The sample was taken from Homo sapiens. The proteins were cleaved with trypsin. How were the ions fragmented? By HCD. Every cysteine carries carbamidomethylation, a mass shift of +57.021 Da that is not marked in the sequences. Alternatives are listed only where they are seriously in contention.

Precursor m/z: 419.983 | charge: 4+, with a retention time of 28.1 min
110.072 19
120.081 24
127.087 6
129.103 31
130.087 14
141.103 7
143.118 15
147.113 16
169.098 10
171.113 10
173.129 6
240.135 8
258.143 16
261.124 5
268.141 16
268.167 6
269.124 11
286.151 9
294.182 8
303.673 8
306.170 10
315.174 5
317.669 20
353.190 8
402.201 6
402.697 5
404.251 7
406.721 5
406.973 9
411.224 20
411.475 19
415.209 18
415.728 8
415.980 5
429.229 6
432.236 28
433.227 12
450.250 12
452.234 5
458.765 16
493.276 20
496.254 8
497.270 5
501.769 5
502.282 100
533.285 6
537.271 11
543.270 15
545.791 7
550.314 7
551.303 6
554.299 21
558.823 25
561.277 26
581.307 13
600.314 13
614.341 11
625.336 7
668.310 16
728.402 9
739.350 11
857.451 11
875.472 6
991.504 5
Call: ERFQLSLRQDKEK
Posterior probability: 0.99
Other possibilities: n/a
PTMs: none; Chemical formula: C72H121N23O23; Intensity explained: 55%; From protein: Receptor-type tyrosine-protein phosphatase R (PTPRR, Q15256); Location: 253-265; Species: Homo sapiens; Order taken from the database: E1-R2, F3-Q4, L7-D10, K11-E12
Ion assignments:
ion	m/z
y8(2+)	502.282
y1-H2O	129.103
internal RFQ	432.236
b4	561.277
y9(2+)	558.823
imm(F)	120.081
y8-H2O(2+)	493.276
b3-H2O	415.209
b2-H2O	268.141
y7(2+)	458.765
y2-H2O	258.143
y1	147.113
b4-H2O	543.270
y1-NH3	130.087
y7-NH3(2+)	450.250
y10-NH3(2+)	614.341
b2-NH3	269.124
b7-NH3	857.451
b2	286.151
precursor-NH3(4+)	415.728
y3	404.251
y9-NH3(2+)	550.314
b7-NH3(2+)	429.229
a4	533.285
precursor-NH3(4+)+i	415.980